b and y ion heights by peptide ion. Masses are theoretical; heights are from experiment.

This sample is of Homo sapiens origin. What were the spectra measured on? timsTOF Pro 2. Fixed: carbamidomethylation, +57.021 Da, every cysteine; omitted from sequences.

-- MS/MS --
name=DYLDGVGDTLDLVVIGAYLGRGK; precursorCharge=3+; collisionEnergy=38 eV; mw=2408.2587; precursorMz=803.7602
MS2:
• 279.098 <570> b2
• 392.182 <683> b3
• 417.257 <462> y4
• 507.209 <349> b4
• 517.311 <264> y10^2+
• 530.341 <664> y5
• 564.230 <198> b5
• 623.388 <523> y12^2+
• 663.298 <316> b6
• 680.901 <259> y13^2+
• 693.404 <306> y6
• 720.320 <264> b7
• 737.443 <462> y14^2+
• 764.441 <372> y7
• 787.967 <320> y15^2+
• 821.463 <735> y8
• 835.347 <476> b8
• 845.480 <509> y16^2+
• 873.991 <999> y17^2+
• 923.525 <368> y18^2+
• 934.547 <636> y9
• 952.036 <603> y19^2+
• 1009.549 <542> y20^2+
• 1033.615 <514> y10
• 1066.092 <377> y21^2+
• 1132.684 <236> y11
• 1245.768 <306> y12
• 1277.590 <245> b12

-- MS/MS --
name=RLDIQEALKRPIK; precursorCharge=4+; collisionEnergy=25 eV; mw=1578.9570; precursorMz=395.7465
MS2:
• 260.197 <722> y2
• 357.250 <638> y3
• 377.769 <823> y6^2+
• 385.219 <999> b3
• 477.808 <957> y8^2+
• 498.303 <630> b4
• 513.351 <470> y4
• 541.838 <898> y9^2+
• 598.380 <655> y10^2+
• 626.362 <588> b5
• 641.446 <529> y5
• 754.530 <923> y6
• 825.567 <453> y7

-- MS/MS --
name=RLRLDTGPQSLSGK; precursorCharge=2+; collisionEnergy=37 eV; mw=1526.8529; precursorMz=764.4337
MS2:
• 491.282 <297> y5
• 654.405 <999> b5
• 755.452 <633> b6
• 773.415 <633> y8
• 812.474 <465> b7
• 874.463 <686> y9
• 1102.574 <679> y11

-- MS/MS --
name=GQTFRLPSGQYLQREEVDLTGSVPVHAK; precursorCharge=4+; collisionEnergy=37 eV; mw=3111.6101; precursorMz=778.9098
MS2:
• 287.135 <401> b3
• 325.703 <534> y6^2+
• 355.209 <450> y3
• 448.253 <720> y9^2+
• 454.277 <529> y4
• 472.751 <573> b9^2+
• 504.795 <411> y10^2+
• 536.780 <641> b10^2+
• 551.330 <999> y5
• 590.305 <411> b5
• 618.312 <524> b11^2+
• 650.398 <446> y6
• 674.854 <563> b12^2+
• 703.389 <416> b6
• 737.430 <436> y7
• 738.883 <685> b13^2+
• 794.452 <906> y8
• 818.936 <235> y15^2+
• 882.966 <397> y16^2+
• 895.500 <191> y9
• 939.508 <612> y17^2+
• 945.977 <343> b16^2+
• 995.511 <632> b17^2+
• 1008.584 <333> y10
• 1021.039 <201> y18^2+
• 1053.024 <401> b18^2+
• 1072.553 <260> b10
• 1109.566 <627> b19^2+
• 1123.611 <480> y11
• 1160.090 <622> b20^2+
• 1188.601 <676> b21^2+
• 1205.622 <416> y22^2+
• 1281.651 <421> b23^2+

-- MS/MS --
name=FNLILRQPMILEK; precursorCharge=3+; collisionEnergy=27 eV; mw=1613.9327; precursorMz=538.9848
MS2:
• 262.119 <418> b2
• 276.155 <171> y2
• 365.712 <385> y6^2+
• 375.203 <239> b3
• 389.239 <123> y3
• 443.269 <518> b7^2+
• 488.287 <74> b4
• 491.795 <159> b8^2+
• 502.324 <179> y4
• 507.792 <318> y8^2+
• 557.315 <132> b9^2+
• 564.334 <544> y9^2+
• 620.876 <999> y10^2+
• 633.364 <94> y5
• 677.418 <599> y11^2+
• 730.417 <314> y6
• 734.439 <665> y12^2+
• 734.921 <178> b12^2+
• 757.472 <75> b6
• 858.475 <79> y7
• 885.531 <136> b7
• 982.583 <64> b8
• 1127.661 <86> y9
• 1226.708 <110> b10

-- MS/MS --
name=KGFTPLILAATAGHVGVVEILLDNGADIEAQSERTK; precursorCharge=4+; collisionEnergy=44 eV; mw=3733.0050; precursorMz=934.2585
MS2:
• 333.192 <225> b3
• 404.262 <51> y3
• 410.220 <538> y7^2+
• 474.741 <860> y8^2+
• 531.283 <733> y9^2+
• 531.293 <328> b5
• 588.796 <676> y10^2+
• 620.336 <579> y5
• 624.315 <794> y11^2+
• 689.896 <763> b14^2+
• 709.847 <548> y13^2+
• 739.430 <548> b15^2+
• 748.395 <333> y6
• 757.461 <241> b7
• 767.361 <589> y14^2+
• 767.941 <794> b16^2+
• 817.475 <246> b17^2+
• 819.432 <348> y7
• 823.903 <323> y15^2+
• 867.009 <430> b18^2+
• 870.545 <502> b8
• 931.530 <533> b19^2+
• 936.987 <830> y17^2+
• 941.582 <164> b9
• 948.474 <384> y8
• 988.072 <420> b20^2+
• 1012.619 <328> b10
• 1044.614 <307> b21^2+
• 1051.042 <420> y19^2+
• 1061.559 <256> y9
• 1129.087 <999> y21^2+
• 1176.585 <364> y10
• 1178.621 <645> y22^2+
• 1215.691 <323> b24^2+
• 1247.623 <420> y11
• 1275.661 <548> y24^2+
• 1304.644 <333> y12
• 1361.704 <51> y26^2+
• 1418.687 <246> y13
• 1533.714 <307> y14
• 1646.798 <379> y15